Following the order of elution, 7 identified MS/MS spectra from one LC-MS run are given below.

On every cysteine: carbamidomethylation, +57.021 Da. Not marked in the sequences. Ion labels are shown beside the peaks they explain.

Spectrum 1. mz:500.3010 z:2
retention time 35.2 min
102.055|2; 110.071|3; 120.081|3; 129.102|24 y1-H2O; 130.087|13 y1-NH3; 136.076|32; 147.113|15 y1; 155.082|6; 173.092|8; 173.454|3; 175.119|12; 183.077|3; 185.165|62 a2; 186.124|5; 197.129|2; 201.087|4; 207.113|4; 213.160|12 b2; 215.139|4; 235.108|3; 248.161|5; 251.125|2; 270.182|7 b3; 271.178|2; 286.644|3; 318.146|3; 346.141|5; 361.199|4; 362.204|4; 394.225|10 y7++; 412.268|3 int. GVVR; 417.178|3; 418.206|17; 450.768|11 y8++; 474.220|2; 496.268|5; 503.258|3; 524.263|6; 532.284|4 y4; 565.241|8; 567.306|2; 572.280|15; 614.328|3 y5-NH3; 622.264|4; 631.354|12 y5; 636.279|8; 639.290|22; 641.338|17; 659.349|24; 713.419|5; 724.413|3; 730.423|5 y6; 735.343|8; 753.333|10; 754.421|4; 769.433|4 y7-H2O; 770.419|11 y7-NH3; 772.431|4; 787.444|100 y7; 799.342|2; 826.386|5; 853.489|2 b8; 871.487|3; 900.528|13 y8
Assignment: VIGVVRNDK
Probability: 99%
Precursor mass error: +0.2 ppm
Intensity explained: 51%
Backbone bonds with an ion: 6 of 8
Order taken from the database: R6-D8
Probable second peptide in the scan: RGFYDNTK, charge 2, m/z 500.75; its peaks: y2 (248.161), b3 (361.199), y3 (362.204), b4 (524.263), b5 (639.290), b6 (753.333)

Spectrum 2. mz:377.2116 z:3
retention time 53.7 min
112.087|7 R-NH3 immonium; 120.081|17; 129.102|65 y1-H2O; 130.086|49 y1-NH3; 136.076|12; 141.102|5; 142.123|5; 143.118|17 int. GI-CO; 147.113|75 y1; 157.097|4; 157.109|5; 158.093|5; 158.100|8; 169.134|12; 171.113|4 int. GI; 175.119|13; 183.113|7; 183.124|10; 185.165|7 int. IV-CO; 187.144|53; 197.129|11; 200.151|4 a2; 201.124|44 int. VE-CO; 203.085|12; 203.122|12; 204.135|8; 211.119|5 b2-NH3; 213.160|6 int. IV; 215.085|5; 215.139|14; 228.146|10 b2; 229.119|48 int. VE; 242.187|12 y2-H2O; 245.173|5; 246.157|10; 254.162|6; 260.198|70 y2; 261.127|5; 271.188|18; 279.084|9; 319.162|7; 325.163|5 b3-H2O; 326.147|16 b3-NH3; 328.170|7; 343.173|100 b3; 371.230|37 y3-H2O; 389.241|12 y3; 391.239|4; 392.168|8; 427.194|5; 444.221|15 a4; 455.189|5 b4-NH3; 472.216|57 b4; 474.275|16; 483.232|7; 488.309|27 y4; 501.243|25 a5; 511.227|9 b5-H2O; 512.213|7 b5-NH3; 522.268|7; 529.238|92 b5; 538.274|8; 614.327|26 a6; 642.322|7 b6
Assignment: RADEGIVELK
Probability: 99%
Precursor mass error: -0.8 ppm
Intensity explained: 72%
Backbone bonds with an ion: 8 of 9
Order taken from the database: R1-A2

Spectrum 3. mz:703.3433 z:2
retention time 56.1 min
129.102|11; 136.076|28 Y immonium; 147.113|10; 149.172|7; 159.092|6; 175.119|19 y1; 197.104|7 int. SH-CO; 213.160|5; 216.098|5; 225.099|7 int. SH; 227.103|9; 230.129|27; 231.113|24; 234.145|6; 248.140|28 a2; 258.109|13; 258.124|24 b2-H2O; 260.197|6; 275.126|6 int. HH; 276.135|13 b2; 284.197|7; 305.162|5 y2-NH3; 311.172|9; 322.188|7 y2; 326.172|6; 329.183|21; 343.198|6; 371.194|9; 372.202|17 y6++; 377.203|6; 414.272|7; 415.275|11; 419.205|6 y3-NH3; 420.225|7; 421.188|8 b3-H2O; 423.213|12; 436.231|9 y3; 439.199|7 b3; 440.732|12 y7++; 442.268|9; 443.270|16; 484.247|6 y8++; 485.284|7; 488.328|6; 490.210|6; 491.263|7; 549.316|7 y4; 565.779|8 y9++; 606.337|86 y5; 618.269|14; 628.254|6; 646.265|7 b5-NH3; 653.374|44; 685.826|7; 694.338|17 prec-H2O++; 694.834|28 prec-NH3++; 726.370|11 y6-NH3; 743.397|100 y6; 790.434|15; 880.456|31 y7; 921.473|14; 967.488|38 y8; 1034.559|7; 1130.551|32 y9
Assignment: QFYSHHGLNFR
Probability: 99%
Precursor mass error: +2.4 ppm
Intensity explained: 60%
Backbone bonds with an ion: 9 of 10
Order taken from the database: Q1-F2

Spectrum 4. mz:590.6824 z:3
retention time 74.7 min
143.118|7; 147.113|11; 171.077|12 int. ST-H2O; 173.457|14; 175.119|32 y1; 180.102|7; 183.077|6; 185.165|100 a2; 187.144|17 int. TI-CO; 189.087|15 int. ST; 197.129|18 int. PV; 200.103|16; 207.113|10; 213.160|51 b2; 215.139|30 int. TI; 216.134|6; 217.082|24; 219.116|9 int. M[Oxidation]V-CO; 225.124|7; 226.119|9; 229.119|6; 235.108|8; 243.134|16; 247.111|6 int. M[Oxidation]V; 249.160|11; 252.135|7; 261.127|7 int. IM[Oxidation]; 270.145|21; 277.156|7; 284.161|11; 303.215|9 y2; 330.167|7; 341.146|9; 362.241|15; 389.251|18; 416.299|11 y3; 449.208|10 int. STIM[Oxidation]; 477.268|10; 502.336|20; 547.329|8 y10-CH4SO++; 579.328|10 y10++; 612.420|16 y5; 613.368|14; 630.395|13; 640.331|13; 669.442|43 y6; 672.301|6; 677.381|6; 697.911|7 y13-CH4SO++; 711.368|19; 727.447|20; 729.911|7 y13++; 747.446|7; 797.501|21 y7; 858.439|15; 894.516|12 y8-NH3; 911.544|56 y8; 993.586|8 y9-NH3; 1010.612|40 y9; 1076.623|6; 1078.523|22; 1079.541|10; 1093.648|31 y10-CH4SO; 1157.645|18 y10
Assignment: LVVSTIM[Oxidation]VNQGPVLKR
Probability: 99%
Precursor mass error: +1.2 ppm
Intensity explained: 58%
Backbone bonds with an ion: 11 of 15
Order taken from the database: L1-V2, S4-I6, P12-V13
Probable second peptide in the scan: TDLYAQGYFAYDSKK, charge 3, m/z 590.62; its peaks: y1 (147.113), b2 (217.082), b3 (330.167), y3 (362.241), y4 (477.268), y5 (640.331), y6 (711.368), y7 (858.439), y9 (1078.523)

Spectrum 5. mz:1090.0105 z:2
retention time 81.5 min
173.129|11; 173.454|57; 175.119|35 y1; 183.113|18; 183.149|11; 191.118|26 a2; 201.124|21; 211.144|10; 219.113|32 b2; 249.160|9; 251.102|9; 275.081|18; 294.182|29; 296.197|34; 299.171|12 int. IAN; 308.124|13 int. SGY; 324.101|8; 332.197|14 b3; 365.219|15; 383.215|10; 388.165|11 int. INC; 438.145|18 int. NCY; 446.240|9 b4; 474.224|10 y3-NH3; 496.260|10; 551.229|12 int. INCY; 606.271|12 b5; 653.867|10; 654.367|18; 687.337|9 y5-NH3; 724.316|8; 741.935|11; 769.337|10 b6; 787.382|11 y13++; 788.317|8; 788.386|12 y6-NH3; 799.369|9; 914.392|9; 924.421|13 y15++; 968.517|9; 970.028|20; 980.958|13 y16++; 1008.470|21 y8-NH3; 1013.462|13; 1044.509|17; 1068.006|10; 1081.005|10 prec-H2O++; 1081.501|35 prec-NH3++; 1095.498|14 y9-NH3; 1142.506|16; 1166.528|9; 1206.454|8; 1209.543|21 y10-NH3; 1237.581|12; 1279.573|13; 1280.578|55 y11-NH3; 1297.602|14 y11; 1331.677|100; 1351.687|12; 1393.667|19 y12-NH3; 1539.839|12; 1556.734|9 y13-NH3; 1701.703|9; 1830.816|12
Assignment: AFINCYIANSGYTNVCRR
Probability: 90%
Precursor mass error: -1.6 ppm
Intensity explained: 43%
Backbone bonds with an ion: 7 of 17
Order taken from the database: A1-F2, A8-R17
Probable second peptide in the scan: VTLYDGSYHEVDSSEMAFK, charge 2, m/z 1089.48; its peaks: b2 (201.124), y2 (294.182), y3 (365.219), y4 (496.260), y7 (799.369), y8 (914.392), y9 (1013.462), y10 (1142.506), y15 (1701.703)

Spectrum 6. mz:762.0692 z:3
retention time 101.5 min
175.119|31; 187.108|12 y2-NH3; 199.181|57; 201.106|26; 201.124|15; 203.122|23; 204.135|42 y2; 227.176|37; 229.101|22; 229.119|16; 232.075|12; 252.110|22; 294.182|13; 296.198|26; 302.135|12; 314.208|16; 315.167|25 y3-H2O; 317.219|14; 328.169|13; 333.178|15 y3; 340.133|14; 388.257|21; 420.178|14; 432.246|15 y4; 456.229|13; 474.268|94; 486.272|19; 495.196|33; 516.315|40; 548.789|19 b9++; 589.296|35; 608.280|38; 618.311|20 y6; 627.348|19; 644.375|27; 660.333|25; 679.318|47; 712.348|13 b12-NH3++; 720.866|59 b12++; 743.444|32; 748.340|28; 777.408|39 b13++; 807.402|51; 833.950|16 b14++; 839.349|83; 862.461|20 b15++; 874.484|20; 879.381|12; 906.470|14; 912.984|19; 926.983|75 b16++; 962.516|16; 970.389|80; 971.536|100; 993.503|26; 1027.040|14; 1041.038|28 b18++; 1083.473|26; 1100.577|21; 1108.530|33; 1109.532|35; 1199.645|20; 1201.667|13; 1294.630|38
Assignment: RRPKPNMSEVMNLIGEVEGK
Probability: 90%
Precursor mass error: +1.3 ppm
Intensity explained: 21%
Backbone bonds with an ion: 8 of 19
Order taken from the database: R1-E9, V10-N12, G19-K20
Probable second peptide in the scan: NHNEIACMIVEPMVQGAAGIK, charge 3, m/z 761.37; its peaks: b2 (252.110), y3 (317.219), y4 (388.257), b4 (495.196), y6 (516.315), b5 (608.280), y7 (644.375), b6 (679.318), y8 (743.444), b7 (839.349), y9 (874.484), b8 (970.389), y10 (971.536), b9 (1083.473), y11 (1100.577), y12 (1199.645)

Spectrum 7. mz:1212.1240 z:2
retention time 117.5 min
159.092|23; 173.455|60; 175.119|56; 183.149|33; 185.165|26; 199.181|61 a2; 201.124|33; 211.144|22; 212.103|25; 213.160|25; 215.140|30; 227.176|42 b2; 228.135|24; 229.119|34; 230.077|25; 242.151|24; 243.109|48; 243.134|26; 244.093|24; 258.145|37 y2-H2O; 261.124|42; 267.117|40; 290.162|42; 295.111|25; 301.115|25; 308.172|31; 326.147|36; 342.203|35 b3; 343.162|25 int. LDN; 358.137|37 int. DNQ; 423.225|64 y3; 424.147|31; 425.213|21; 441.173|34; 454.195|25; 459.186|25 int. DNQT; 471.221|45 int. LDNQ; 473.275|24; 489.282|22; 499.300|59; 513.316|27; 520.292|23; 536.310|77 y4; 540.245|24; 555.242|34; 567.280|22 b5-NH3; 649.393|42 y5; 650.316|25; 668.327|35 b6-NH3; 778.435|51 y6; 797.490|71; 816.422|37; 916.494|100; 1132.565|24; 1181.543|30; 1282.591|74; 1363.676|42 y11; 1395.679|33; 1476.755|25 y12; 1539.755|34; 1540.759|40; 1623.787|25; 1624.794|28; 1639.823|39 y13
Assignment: ILDNQTVYLDENQVEILFEK
Probability: 90%
Precursor mass error: +2.8 ppm
Intensity explained: 30%
Backbone bonds with an ion: 9 of 19
Order taken from the database: N4-V7, D10-V14, F18-K20
Probable second peptide in the scan: LIDGETGIDLITSYDTTDQPVR, charge 2, m/z 1211.60; its peaks: y1 (175.119), y4 (499.300), y7 (816.422), y10 (1181.543), y11 (1282.591), y12 (1395.679), y14 (1623.787)

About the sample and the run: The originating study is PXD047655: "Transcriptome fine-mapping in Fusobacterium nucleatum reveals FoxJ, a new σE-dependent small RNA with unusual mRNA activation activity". Organism: Fusobacterium nucleatum subsp. nucleatum ATCC 23726. Sample details: strain: ATCC 23726; material: cells; genome: NZ_CP028109.1. Digestion protease: trypsin. Mass spectrometer Orbitrap Fusion, fragmentation HCD.